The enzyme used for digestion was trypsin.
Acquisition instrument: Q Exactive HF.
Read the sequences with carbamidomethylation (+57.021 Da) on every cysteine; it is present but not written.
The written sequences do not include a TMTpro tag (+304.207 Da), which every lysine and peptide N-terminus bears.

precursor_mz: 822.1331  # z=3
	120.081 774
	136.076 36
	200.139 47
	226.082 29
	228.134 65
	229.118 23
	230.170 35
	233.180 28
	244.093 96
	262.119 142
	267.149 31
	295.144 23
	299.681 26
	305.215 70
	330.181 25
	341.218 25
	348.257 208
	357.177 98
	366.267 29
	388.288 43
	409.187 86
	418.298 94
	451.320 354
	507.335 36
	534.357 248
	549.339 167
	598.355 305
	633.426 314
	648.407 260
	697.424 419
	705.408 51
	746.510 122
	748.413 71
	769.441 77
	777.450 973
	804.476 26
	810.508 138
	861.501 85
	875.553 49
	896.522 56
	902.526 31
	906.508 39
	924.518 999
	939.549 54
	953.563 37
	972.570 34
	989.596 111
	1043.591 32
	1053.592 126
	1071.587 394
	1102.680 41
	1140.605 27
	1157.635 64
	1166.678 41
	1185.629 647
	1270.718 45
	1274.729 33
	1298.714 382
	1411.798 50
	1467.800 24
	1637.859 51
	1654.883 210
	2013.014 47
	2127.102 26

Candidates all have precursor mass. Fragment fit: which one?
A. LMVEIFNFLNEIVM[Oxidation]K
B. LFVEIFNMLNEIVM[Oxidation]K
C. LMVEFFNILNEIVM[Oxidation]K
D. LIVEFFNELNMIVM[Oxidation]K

C - LMVEFFNILNEIVM[Oxidation]K. How many b and y ions does each candidate match? 15 for A, 12 for B, 18 for C and 7 for D.

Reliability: high
Assigned peaks:
y(1): 451.320
y(2): 598.355
y(2) 2+: 299.681
y(3): 697.424
y(4): 810.508
y(5): 939.549
y(6): 1053.592
y(7): 1166.678
b(1): 418.298
b(2): 549.339
b(3): 648.407
b(4): 777.450
b(5): 924.518
b(6): 1071.587
b(7): 1185.629
b(8): 1298.714
b(9): 1411.798
b(11): 1654.883
y(2)-CH4SO: 534.357
y(3)-CH4SO: 633.426
y(4)-CH4SO: 746.510
y(5)-CH4SO: 875.553
y(6)-CH4SO: 989.596
y(7)-CH4SO: 1102.680
b(5)-H2O: 906.508
b(11)-NH3: 1637.859
a(5): 896.522
a(6): 1043.591
a(7): 1157.635
a(8): 1270.718
int. NI-CO: 200.139
int. NE-H2O: 226.082
int. NI: 228.134
int. VE: 229.118
int. NE: 244.093
int. FN: 262.119
int. FF-CO: 267.149
int. FF: 295.144
int. NIL: 341.218
int. LNE: 357.177
int. FFN: 409.187
immonium F: 120.081
tag ion: 305.215